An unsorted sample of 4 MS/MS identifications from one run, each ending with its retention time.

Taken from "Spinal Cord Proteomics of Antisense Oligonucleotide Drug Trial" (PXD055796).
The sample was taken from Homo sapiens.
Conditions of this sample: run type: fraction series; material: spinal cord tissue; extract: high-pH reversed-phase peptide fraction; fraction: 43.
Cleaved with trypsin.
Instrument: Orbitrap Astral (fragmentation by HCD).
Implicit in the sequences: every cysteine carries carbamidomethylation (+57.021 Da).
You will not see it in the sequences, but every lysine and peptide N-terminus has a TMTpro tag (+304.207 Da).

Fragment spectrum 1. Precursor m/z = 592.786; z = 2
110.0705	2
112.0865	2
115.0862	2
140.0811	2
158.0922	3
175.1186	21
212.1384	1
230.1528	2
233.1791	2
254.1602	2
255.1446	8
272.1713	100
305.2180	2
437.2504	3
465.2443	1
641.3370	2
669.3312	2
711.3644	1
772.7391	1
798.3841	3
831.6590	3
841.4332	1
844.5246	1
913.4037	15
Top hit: CGFEDPR - 98%
Peaks accounted for:
- 175.1186: y1
- 272.1713: y2
- 465.2443: b1
- 669.3312: b3
- 798.3841: b4
- 913.4037: b5
- 158.0922: y1-NH3
- 254.1602: y2-H2O
- 255.1446: y2-NH3
- 437.2504: a1
- 641.3370: a3
- 112.0865: immonium R-NH3
RT (min): 2.0

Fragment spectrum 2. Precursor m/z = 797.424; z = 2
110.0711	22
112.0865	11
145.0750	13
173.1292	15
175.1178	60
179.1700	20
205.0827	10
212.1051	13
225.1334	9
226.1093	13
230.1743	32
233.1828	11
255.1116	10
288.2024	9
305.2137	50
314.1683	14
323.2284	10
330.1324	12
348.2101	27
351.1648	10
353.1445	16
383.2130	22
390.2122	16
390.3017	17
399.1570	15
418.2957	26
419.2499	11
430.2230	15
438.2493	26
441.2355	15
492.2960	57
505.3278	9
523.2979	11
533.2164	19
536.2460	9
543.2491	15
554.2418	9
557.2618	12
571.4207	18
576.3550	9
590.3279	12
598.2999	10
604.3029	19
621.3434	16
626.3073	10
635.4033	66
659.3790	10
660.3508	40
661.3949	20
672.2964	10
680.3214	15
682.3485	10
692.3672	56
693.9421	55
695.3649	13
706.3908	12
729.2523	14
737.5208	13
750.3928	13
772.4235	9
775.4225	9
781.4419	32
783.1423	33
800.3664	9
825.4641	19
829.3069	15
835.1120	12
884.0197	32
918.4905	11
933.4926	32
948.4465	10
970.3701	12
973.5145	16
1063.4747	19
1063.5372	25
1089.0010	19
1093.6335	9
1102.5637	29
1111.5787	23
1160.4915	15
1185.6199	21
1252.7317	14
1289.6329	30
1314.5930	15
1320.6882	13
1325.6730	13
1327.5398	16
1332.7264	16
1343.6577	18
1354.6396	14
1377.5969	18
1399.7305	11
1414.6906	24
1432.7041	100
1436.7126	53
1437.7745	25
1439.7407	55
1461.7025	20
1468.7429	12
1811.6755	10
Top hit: PEELEAEAVFR - 99%
Peaks accounted for:
- 175.1178: y1
- 492.2960: y4
- 621.3434: y5
- 692.3672: y6
- 1063.5372: y9
- 660.3508: b3
- 973.5145: b6
- 1102.5637: b7
- 604.3029: y5-NH3
- 112.0865: immonium R-NH3
- 305.2137: tag ion
RT (min): 8.7

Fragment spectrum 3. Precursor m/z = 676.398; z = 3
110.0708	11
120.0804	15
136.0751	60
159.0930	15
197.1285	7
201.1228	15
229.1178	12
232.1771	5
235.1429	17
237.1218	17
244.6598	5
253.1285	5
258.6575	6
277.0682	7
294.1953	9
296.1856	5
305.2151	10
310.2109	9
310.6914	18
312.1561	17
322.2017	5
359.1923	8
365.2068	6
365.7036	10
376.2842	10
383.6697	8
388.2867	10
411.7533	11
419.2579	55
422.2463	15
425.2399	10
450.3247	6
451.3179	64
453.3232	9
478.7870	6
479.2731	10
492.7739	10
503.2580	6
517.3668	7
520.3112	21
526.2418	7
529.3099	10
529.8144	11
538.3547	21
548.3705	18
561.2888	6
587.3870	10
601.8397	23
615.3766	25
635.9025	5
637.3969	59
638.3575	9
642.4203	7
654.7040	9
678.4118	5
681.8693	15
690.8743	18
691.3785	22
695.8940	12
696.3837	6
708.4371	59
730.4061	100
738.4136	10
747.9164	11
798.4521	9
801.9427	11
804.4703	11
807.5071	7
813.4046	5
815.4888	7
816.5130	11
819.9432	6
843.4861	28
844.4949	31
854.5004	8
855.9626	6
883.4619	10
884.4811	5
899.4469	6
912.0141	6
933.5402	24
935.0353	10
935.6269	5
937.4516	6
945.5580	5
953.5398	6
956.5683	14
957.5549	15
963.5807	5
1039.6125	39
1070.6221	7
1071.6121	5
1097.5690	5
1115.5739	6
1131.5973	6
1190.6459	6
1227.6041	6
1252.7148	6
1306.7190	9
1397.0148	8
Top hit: NPVDILTYVAWK - 99%
Peaks accounted for:
- 451.3179: y1
- 637.3969: y2
- 708.4371: y3
- 807.5071: y4
- 1071.6121: y6
- 419.2579: b1
- 615.3766: b3
- 730.4061: b4
- 843.4861: b5
- 956.5683: b6
- 310.6914: y2-NH3(2+)
- 953.5398: y5-NH3
- 1039.6125: b7-H2O
- 587.3870: a3
- 815.4888: a5
- 197.1285: int. PV
- 201.1228: int. DI-CO
- 229.1178: int. DI
- 312.1561: int. PVD
- 425.2399: int. PVDI
- 136.0751: immonium Y
- 159.0930: immonium W
- 305.2151: tag ion
RT (min): 15.2

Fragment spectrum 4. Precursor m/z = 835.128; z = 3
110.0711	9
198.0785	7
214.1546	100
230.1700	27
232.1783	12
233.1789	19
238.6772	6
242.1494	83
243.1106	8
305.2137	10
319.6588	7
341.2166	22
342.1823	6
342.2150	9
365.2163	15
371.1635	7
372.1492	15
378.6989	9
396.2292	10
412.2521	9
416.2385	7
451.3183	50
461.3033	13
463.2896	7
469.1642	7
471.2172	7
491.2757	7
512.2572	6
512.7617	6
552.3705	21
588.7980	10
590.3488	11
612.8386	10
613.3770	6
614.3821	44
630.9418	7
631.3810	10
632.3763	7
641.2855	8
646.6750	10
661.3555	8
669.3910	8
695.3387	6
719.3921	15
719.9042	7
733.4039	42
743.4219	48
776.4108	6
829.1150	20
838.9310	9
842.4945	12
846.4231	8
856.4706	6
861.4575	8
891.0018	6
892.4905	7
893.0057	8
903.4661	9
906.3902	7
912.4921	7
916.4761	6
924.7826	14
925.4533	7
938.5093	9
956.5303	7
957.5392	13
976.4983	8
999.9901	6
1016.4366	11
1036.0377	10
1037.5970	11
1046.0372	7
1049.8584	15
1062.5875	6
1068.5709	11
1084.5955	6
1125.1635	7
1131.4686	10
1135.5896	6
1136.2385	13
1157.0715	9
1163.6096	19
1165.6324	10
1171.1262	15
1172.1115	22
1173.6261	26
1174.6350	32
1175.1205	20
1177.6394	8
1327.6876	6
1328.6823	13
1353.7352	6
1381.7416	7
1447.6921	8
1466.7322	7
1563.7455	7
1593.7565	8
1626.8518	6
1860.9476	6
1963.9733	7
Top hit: GEVEGKEEVEQETK - 99%
Peaks accounted for:
- 451.3183: y1
- 552.3705: y2
- 938.5093: y5
- 1037.5970: y6
- 893.0057: y10(2+)
- 491.2757: b2
- 590.3488: b3
- 719.3921: b4
- 776.4108: b5
- 669.3910: b7(2+)
- 976.4983: b12(2+)
- 396.2292: y4-H2O(2+)
- 1062.5875: y13-H2O(2+)
- 903.4661: b11-NH3(2+)
- 463.2896: a2
- 829.1150: parent-H2O(3+)
- 305.2137: tag ion
RT (min): 3.4